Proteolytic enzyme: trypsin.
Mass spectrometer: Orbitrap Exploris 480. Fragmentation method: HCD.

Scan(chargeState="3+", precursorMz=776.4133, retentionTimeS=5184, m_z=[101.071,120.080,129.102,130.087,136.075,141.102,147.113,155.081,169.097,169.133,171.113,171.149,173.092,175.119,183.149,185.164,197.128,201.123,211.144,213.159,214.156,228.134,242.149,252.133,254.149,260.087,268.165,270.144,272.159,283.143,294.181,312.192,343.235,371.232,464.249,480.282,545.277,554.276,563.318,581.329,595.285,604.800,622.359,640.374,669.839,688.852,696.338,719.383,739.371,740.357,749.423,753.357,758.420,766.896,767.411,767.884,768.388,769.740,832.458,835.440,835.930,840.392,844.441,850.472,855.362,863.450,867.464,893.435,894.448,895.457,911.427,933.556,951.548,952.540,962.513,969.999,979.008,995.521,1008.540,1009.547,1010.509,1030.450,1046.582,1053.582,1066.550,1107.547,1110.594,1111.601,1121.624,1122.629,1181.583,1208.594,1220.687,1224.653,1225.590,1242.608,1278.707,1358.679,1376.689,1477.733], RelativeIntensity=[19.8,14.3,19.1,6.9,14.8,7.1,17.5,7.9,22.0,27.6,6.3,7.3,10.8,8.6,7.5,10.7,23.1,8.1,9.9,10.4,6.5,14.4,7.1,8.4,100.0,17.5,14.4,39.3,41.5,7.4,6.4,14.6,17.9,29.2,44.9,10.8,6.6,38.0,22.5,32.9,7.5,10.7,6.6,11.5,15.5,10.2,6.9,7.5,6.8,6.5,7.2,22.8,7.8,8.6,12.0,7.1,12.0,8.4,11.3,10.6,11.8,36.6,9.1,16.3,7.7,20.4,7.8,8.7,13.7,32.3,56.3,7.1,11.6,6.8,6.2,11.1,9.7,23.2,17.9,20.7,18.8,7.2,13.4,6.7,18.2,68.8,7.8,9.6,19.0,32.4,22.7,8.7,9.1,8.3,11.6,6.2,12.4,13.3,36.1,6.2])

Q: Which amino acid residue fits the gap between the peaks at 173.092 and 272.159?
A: Delta = 99.067; match: valine (V) (residue mass 99.068).

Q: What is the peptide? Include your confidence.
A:
1. ATVVPATPLTPATPVASGTMPGYK (confidence 99%)

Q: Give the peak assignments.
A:
| m/z | ion |
|---|---|
| 129.102 | y1-H2O |
| 130.087 | y1-NH3 |
| 136.075 | imm. Y |
| 141.102 | int PA-CO |
| 147.113 | y1 |
| 155.081 | b2-H2O |
| 169.097 | int PA |
| 169.133 | int VP-CO |
| 171.113 | int VA |
| 173.092 | b2 |
| 183.149 | int PL-CO |
| 197.128 | int VP |
| 201.123 | int TV |
| 211.144 | int PL |
| 252.133 | int PAT-H2O |
| 254.149 | b3-H2O |
| 268.165 | int VPA |
| 270.144 | int PAT |
| 272.159 | b3 |
| 294.181 | int TPL-H2O |
| 312.192 | int TPL |
| 343.235 | a4 |
| 371.232 | b4 |
| 464.249 | y4 |
| 480.282 | int PATPL |
| 545.277 | y11-H2O++ |
| 554.276 | y11++ |
| 581.329 | int PATPLT |
| 595.285 | y5 |
| 604.800 | y12++ |
| 622.359 | b7-H2O |
| 688.852 | y14++ |
| 696.338 | y6 |
| 739.371 | y15++ |
| 753.357 | y7 |
| 835.440 | y17-H2O++ |
| 835.930 | y17-NH3++ |
| 840.392 | y8 |
| 844.441 | y17++ |
| 911.427 | y9 |
| 951.548 | b10 |
| 969.999 | y20-H2O++ |
| 979.008 | y20++ |
| 1107.547 | y11 |
| 1208.594 | y12 |
| 1220.687 | b13 |
| 1358.679 | y14-H2O |
| 1376.689 | y14 |
| 1477.733 | y15 |
Likely co-fragmented peptide: SGDIDAGAVTFIMEK [z=2] - b3 260.087, y7 867.464, y9 995.521, y11 1181.583